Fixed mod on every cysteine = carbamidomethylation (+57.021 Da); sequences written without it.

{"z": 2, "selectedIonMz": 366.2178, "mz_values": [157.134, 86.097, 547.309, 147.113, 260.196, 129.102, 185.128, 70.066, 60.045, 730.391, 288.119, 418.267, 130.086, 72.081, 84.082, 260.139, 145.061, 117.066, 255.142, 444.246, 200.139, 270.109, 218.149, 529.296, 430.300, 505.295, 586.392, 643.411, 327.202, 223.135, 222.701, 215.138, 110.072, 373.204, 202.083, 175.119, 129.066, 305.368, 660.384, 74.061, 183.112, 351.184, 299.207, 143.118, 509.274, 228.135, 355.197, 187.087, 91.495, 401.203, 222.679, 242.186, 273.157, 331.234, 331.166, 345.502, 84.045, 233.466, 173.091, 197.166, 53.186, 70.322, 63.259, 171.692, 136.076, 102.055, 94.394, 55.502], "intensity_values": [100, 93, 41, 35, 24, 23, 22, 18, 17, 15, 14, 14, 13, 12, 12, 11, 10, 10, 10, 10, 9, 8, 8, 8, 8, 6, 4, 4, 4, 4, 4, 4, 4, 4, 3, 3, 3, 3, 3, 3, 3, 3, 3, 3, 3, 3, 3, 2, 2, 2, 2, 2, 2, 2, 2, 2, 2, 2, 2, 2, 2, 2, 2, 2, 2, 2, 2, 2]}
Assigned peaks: 147.11 [y1 +K], 260.20 [y2 +I], 331.23 [y3 +A], 418.27 [y4 +S], 547.31 [y5 +E], 185.13 [b2 +AL], 401.20 [b4 +ES], 129.10 [y1-18], 130.09 [y1-17], 242.19 [y2-18], 529.30 [y5-18], 157.13 [a2], 270.11 [internal ESA-18], 288.12 [internal ESA], 60.05 [imm. S], 84.05 [imm. E-18], 84.08 [imm. K-17], 86.10 [imm. L/I], 102.06 [imm. E]
Top hit: ALESAIK
Chance of being right: 99%
Modifications: none
Chemical formula: C32H58N8O11
Error: -2.0 ppm
Share of listed intensity explained: 66%
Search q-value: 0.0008
Species: Verticillium dahliae

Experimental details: Source organism: Verticillium dahliae JR2. Proteins were proteolysed with trypsin. The mass spectrometer used for acquisition was Q Exactive HF. Fragments with a clear isotope pattern were recalculated as singly charged ions.